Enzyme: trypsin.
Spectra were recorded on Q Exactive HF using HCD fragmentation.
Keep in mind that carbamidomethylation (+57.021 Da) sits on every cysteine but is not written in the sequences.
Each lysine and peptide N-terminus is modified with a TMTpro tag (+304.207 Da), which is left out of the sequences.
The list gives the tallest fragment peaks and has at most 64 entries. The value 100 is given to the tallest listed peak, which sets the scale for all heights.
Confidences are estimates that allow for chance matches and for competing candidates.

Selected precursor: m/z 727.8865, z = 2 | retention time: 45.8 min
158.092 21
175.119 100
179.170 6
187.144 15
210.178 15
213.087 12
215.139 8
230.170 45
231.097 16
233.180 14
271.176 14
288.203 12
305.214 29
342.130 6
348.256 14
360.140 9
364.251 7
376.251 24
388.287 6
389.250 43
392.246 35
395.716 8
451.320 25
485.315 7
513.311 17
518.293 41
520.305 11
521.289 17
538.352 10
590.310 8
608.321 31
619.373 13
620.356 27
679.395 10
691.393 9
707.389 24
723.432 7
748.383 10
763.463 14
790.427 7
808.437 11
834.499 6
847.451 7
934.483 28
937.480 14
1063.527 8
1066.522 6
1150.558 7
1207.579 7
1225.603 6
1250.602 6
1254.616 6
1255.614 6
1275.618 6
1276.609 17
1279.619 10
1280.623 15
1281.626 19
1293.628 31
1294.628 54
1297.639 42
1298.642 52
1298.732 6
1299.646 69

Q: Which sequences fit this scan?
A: SESVTEETLR
Certainty: very strong, 99%
Other candidates: none found

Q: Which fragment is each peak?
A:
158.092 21 y1-NH3
175.119 100 y1
179.170 6 ?
187.144 15 ?
210.178 15 ?
213.087 12 ?
215.139 8 ?
230.170 45 ?
231.097 16 ?
233.180 14 ?
271.176 14 y2-NH3
288.203 12 y2
305.214 29 intact tag
342.130 6 internal-TEE-H2O
348.256 14 ?
360.140 9 internal-TEE
364.251 7 a1
376.251 24 ?
388.287 6 ?
389.250 43 y3
392.246 35 b1
395.716 8 ?
451.320 25 ?
485.315 7 ?
513.311 17 ?
518.293 41 y4
520.305 11 ?
521.289 17 b2
538.352 10 ?
590.310 8 b3-H2O
608.321 31 b3
619.373 13 ?
620.356 27 ?
679.395 10 a4
691.393 9 ?
707.389 24 b4
723.432 7 ?
748.383 10 y6
763.463 14 ?
790.427 7 b5-H2O
808.437 11 b5
834.499 6 ?
847.451 7 y7
934.483 28 y8
937.480 14 b6
1063.527 8 y9
1066.522 6 b7
1150.558 7 ?
1207.579 7 ?
1225.603 6 ?
1250.602 6 ?
1254.616 6 ?
1255.614 6 ?
1275.618 6 ?
1276.609 17 ?
1279.619 10 ?
1280.623 15 ?
1281.626 19 ?
1293.628 31 ?
1294.628 54 ?
1297.639 42 ?
1298.642 52 ?
1298.732 6 ?
1299.646 69 ?

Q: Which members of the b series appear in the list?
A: b1, b2, b3, b4, b5, b6 and b7.

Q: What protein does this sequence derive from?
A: Carbamoyl-phosphate synthase [ammonia], mitochondrial (Cps1, P07756), residues 896 to 905.